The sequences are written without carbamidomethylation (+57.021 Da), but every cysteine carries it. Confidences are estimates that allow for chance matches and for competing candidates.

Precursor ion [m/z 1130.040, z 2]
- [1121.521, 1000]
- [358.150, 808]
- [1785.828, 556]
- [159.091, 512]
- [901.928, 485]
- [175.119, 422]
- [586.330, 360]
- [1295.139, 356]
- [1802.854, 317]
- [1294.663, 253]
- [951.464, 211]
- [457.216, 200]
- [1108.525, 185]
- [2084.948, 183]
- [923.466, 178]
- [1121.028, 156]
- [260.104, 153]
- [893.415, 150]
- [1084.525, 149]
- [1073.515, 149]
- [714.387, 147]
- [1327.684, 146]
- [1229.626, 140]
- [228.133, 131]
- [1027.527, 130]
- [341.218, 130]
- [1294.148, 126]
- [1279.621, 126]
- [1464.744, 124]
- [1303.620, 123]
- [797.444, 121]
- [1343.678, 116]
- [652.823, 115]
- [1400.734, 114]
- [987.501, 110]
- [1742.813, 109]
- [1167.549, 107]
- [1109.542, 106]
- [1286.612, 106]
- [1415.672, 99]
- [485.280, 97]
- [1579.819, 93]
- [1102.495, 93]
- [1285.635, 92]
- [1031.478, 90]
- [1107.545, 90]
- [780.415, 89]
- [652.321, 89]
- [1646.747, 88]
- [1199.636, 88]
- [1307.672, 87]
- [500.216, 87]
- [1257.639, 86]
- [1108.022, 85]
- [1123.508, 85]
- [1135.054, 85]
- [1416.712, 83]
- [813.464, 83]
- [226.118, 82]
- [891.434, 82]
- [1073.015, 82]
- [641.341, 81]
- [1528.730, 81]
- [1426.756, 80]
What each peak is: 175.12 y1+, 641.34 y5+, 797.44 y6+, 1027.53 y8+, 1303.62 y10+, 652.32 y10++, 1802.85 y14+, 901.93 y14++, 951.46 y15++, 1073.02 y17++, 358.15 b3+, 457.22 b4+, 2084.95 b17+, 780.42 y6-NH3+, 1285.64 y10-H2O+, 1286.61 y10-NH3+, 1415.67 y11-NH3+, 1528.73 y12-NH3+, 1785.83 y14-NH3+, 893.42 y14-NH3++, 1121.03 prec-H2O++, 1121.52 prec-NH3++, 500.22 int(PCLE), 159.09 imm(W), 652.82 y10++ isotope, 1073.52 y17++ isotope
Top candidate: NGWVPCLEFETERGFVYR
Confidence: strong, 90%
Modifications: only the fixed ones
Monoisotopic mass: 2258.0579 Da
Matched intensity: 57%
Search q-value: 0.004
Order not shown by the fragments: G2-W3, P5-E8, F9-E10, T11-E12, G14-Y17

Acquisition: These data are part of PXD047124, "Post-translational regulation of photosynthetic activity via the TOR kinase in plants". The sample was obtained from Nicotiana benthamiana. The protease used was trypsin. Fragmentation was carried out by HCD, with Q Exactive as the instrument.